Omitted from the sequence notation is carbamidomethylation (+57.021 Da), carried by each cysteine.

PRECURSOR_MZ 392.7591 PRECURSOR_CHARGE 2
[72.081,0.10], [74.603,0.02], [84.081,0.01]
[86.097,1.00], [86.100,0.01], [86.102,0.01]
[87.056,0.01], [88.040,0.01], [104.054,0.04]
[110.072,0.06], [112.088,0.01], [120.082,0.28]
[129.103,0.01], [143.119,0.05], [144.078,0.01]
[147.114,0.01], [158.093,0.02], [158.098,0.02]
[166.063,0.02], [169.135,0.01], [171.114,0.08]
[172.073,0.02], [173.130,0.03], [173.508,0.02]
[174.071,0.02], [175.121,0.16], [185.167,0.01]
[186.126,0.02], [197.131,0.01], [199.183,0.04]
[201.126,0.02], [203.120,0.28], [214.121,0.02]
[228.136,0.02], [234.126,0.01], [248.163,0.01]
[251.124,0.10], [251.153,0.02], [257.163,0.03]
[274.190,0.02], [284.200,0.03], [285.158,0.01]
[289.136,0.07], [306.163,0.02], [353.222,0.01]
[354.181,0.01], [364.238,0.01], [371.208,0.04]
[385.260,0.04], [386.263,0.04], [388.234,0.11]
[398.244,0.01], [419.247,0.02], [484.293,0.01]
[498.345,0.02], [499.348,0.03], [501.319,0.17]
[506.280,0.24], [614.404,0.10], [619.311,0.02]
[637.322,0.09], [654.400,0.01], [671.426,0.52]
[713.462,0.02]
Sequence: IGLINVR, almost certain, 99%
Molecular formula: C35H65N11O9
Mass error: +8.9 ppm
Intensity explained: 59%
Bonds covered: 6 of 6
Taxon: Saccharomyces cerevisiae
Order not shown by the fragments: none
Peak labels: imm. V 72.08, imm. L/I 86.10, imm. N 87.06, imm. R-NH3 112.09, a2 143.12, y1-NH3 158.09, b2 171.11, y1 175.12, int(NV-CO) 186.13, int(NV) 214.12, int(IN) 228.14, y2-NH3 257.16, y2 274.19, b3 284.20, y3-NH3 371.21, y3 388.23, int(GLIN) 398.24, y4-NH3 484.29, y4 501.32, y5 614.40, y6-NH3 654.40, y6 671.43

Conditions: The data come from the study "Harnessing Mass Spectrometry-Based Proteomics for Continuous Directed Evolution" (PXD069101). Taxon: Saccharomyces cerevisiae. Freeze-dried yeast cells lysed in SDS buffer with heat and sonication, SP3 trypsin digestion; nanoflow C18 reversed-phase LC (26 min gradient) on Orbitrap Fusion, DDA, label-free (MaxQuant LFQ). Recorded for this sample: method: nano C18 LC, Orbitrap Fusion DDA, label-free. Enzyme: trypsin. Fragmentation mode: HCD.